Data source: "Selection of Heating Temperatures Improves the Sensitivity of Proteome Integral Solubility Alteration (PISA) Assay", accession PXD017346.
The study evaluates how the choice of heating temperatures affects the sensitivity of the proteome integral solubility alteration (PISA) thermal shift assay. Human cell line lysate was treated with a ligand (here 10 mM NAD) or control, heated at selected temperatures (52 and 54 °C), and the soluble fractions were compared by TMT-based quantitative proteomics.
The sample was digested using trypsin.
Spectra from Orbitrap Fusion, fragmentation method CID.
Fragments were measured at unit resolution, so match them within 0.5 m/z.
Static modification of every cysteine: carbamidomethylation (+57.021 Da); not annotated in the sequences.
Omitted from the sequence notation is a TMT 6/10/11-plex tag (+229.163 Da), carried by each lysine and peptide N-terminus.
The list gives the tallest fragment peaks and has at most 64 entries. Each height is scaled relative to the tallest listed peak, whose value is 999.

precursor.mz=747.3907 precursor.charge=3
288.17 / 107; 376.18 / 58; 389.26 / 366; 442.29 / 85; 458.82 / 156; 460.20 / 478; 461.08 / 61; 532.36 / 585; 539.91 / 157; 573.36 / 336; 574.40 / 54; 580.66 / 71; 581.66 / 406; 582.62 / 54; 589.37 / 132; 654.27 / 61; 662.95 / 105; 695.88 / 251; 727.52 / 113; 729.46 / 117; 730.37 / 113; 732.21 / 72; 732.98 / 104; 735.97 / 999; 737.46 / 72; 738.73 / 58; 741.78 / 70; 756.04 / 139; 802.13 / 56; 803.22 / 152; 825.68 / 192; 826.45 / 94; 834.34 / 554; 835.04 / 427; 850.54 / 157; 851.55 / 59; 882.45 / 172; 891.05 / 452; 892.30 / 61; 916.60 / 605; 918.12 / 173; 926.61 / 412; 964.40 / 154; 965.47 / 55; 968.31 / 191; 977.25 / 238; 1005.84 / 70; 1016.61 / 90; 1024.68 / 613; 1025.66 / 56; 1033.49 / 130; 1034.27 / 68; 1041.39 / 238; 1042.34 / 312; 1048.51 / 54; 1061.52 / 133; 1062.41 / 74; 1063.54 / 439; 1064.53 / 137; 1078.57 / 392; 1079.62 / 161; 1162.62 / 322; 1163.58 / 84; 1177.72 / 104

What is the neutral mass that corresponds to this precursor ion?
2239.150 Da [(m/z − 1.00728) × 3].

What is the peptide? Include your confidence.
EWEELFVNNNYLATIR [99%]

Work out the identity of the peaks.
b15-18^2+ 1024.68
b5 916.60
b11^2+ 834.34
y4 460.20
b12^2+ 891.05
b6 1063.54
b13^2+ 926.61
y9 1078.57
y3 389.26
y5 573.36
b7 1162.62
b9^2+ 695.88
b14^2+ 977.25
y9 13C 1079.62
y7 850.54
y9^2+ 539.91
y8 964.40
b6 13C 1064.53
y9-17 1061.52
y10^2+ 589.37
b15^2+ 1033.49
y2 288.17
y11^2+ 662.95
y10 1177.72
y4-18 442.29
b7 13C 1163.58
y9-17 13C 1062.41
y4 13C 461.08
y7 13C 851.55
y8 13C 965.47
y5 13C 574.40